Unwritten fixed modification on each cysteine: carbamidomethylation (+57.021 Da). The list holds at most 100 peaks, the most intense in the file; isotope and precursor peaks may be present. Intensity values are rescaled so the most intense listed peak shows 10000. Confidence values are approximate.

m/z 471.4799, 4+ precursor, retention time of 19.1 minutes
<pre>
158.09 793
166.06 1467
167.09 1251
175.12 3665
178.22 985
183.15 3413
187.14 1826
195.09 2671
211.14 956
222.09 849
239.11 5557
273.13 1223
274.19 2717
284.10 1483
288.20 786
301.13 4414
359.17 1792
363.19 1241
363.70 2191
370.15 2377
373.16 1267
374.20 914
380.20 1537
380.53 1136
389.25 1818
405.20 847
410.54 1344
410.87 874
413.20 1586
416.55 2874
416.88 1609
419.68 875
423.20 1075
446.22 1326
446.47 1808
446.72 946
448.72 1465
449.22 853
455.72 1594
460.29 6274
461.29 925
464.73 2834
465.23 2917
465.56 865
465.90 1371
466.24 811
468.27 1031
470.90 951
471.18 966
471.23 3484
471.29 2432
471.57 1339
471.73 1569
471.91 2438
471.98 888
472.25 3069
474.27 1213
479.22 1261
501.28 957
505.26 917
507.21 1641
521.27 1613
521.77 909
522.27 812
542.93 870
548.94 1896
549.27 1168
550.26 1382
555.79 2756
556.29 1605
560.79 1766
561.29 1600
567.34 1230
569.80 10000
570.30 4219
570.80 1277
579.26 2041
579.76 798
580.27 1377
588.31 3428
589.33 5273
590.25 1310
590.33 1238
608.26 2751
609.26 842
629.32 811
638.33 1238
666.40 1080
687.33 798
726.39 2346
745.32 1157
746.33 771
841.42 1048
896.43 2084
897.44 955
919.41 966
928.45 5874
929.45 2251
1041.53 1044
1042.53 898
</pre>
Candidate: THMTHHPISDHEATLR, probability 99%
Mods: none
Formula: C79H123N27O25S
Monoisotopic mass: 1881.8904 Da
Precursor mass error: +0.0 ppm
Share of listed intensity explained: 59%
Cleavages seen: 14 of 15
Neutral mass: 1881.890 Da
Residues the ladder does not order: T4-H5
Peak assignments:
- 569.80: y10^2
- 460.29: y4
- 928.45: y8
- 239.11: b2
- 589.33: y5
- 570.30: y10^2+i
- 175.12: y1
- 183.15: int(PI-28)
- 465.23: y8^2+i
- 464.73: y8^2
- 608.26: b5
- 370.15: b3
- 726.39: y6
- 929.45: y8+i
- 363.70: y6^2
- 579.26: b10^2
- 548.94: y14^3
- 389.25: y3
- 446.47: y15^4+i
- 560.79: y10-18^2
- 507.21: int(HMTH)
- 521.27: y9^2
- 561.29: y10-18^2+i
- 455.72: y8-18^2
- 413.20: int(PISD)
- 380.20: y10^3
- 550.26: int(PISDH)
- 580.27: a5
- 446.22: y15^4
- 590.25: b5-18
- 570.80: y10^2+2i
- 373.16: b6^2
- 638.33: y11^2
- 590.33: y5+i
- 549.27: y14^3+i
- 745.32: b6
- 380.53: y10^3+i
- 841.42: y7
- 1041.53: y9
- 211.14: int(PI)
- 446.72: y15^4+2i
- 461.29: y4+i
- 505.26: y13^3
- 521.77: y9^2+i
- 1042.53: y9+i
- 609.26: b5+i
- 522.27: y9^2+2i
- 629.32: y11-18^2
- 579.76: b10^2+i
- 158.09: y1-17
- 288.20: y2
- 746.33: b6+i

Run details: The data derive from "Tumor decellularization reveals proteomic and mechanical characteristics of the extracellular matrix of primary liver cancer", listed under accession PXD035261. The sample was prepared from Homo sapiens. Proteolytic enzyme: trypsin. The mass spectrometer used was Orbitrap Fusion Lumos, with HCD as the fragmentation method.